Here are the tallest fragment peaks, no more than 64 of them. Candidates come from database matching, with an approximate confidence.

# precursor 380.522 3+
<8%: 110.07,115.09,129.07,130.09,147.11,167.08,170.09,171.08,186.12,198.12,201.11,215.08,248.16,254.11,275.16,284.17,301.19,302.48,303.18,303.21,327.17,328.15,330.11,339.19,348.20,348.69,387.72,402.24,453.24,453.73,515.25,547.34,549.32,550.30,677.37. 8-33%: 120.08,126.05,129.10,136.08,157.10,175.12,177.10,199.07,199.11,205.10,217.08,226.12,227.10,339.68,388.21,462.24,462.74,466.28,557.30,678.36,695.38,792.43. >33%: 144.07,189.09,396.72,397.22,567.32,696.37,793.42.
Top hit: DTMPQTYKR (confidence 99%)
Modifications: none; Explained intensity: 47%; Bonds covered: 7 of 8; Source protein: H2.0-like homeobox protein (HLX, Q14774); Protein positions: 266-274; Observed mass: 1138.544 Da; Residues whose order the peaks leave open: D1-T2
What each peak is:
imm. Y	136.08
y(1)	175.12
a(2)	189.09
PQ-CO internal	198.12
b(2)-H2O	199.07
b(2)	217.08
PQ internal	226.12
y(4)-H2O 2+	275.16
y(4) 2+	284.17
y(2)	303.21
PQT internal	327.17
b(3)-H2O	330.11
y(5)-H2O 2+	339.19
y(5)-NH3 2+	339.68
y(5) 2+	348.20
y(6)-H2O 2+	387.72
y(6)-NH3 2+	388.21
y(6) 2+	396.72
y(7)-H2O 2+	453.24
y(7)-NH3 2+	453.73
y(7) 2+	462.24
y(3)	466.28
y(4)-H2O	549.32
y(4)	567.32
y(5)-H2O	677.37
y(5)-NH3	678.36
y(5)	695.38
y(6)	792.43

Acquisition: Sample: Homo sapiens. Protease used: trypsin. Peptide fragmentation: HCD.